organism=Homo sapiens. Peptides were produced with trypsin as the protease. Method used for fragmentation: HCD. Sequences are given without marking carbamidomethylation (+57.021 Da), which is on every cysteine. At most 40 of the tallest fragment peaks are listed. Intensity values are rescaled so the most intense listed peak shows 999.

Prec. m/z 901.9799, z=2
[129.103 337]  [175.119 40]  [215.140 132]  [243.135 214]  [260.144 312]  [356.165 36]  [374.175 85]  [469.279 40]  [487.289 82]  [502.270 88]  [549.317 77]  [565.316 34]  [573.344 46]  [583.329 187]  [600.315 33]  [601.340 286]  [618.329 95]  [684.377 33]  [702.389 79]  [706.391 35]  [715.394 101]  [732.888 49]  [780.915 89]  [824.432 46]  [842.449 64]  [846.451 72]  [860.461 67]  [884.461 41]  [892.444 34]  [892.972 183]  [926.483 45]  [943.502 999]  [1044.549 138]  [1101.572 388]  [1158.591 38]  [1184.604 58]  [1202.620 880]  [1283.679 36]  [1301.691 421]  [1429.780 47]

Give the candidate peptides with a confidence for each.
EIMKVTGTPPAEFVQR
Estimated probability: 0.99

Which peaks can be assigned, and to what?
y1: 175.119
y4: 549.317
y7: 846.451
y8: 943.502
y9: 1044.549
y10: 1101.572
y11: 1202.620
y12: 1301.691
y13: 1429.780
y13²⁺: 715.394
y14²⁺: 780.915
b2: 243.135
b3: 374.175
b4: 502.270
b5: 601.340
b6: 702.389
b8: 860.461
y8-NH3: 926.483
y11-H2O: 1184.604
y12-H2O: 1283.679
y13-H2O²⁺: 706.391
b3-H2O: 356.165
b5-H2O: 583.329
b6-H2O: 684.377
b8-H2O: 842.449
a2: 215.140
a5: 573.344
p-H2O²⁺: 892.972
internal MK: 260.144